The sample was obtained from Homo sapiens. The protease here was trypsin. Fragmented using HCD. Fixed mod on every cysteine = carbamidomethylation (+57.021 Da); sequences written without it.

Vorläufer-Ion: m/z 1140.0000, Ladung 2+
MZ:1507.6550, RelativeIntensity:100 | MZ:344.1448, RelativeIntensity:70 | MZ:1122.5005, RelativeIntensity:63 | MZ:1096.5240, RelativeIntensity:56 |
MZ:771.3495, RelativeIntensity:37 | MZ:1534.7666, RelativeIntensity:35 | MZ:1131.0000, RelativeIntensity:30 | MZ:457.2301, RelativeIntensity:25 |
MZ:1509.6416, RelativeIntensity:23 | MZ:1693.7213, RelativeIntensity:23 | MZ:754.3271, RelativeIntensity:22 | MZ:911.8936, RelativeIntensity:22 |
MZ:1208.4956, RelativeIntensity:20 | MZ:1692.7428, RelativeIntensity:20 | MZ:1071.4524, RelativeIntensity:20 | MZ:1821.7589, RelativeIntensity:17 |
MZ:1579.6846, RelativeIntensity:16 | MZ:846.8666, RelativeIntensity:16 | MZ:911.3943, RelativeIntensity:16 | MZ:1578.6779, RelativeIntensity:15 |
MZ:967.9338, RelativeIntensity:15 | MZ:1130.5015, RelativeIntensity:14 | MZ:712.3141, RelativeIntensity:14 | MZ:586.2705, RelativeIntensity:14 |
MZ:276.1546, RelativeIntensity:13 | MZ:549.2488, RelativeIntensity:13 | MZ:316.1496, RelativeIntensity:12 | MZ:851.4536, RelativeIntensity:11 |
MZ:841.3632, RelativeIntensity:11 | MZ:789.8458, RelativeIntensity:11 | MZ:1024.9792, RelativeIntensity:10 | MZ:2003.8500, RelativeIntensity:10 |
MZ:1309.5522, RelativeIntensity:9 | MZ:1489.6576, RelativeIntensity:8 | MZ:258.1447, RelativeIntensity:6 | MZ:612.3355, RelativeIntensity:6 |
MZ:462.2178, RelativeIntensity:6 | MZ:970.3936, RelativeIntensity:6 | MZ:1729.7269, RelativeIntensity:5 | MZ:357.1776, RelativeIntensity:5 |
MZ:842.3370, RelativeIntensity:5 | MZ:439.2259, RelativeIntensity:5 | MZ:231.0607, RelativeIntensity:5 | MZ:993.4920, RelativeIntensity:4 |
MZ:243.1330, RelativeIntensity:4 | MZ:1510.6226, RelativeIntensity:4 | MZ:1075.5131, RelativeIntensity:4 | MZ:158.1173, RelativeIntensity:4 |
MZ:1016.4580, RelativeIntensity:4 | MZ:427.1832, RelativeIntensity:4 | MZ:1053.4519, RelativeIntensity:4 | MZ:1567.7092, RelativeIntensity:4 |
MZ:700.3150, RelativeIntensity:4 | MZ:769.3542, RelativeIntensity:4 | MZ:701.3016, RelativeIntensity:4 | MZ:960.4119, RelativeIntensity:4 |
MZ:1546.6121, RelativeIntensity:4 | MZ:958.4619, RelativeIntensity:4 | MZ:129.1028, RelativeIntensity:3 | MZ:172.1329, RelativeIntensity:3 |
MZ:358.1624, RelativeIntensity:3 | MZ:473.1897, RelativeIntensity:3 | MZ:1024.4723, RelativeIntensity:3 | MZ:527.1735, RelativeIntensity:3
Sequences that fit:
* DDIIENAPTTHTEEYSGEEK via the M+1 peak, 0.90
Modified residues: none
Molecular formula: C95H144N24O41
Monoisotopic mass: 2276.9921 Da
Bond coverage: 15 of 19
Taxon: Homo sapiens
Measured neutral mass: 2277.985 Da (M+1 peak)
Residues whose order the peaks leave open: P8-T9, G17-E18, E19-K20
Fragment assignments: y1-H2O 129.10, b2 231.06, internal IE 243.13, y2-H2O 258.14, y2 276.15, a3 316.15, b3 344.14, internal IEN 357.18, b4-H2O 439.23, b4 457.23, y4 462.22, y5 549.25, b5 586.27, b6 700.32, y6 712.31, y13²⁺ 754.33, b7 771.35, y14²⁺ 789.85, y7 841.36, y15²⁺ 846.87, y16²⁺ 911.39, y16²⁺ 13C 911.89, y17²⁺ 967.93, y8 970.39, y18²⁺ 1024.47, y18²⁺ 13C 1024.98, y9-H2O 1053.45, y9 1071.45, parent-H2O²⁺ 1130.50, parent-NH3²⁺ 1131.00, y10 1208.50, y11 1309.55, y13-H2O 1489.66, y13 1507.66, y14 1578.68, y14 13C 1579.68, y15 1692.74, b15 1729.73, y16 1821.76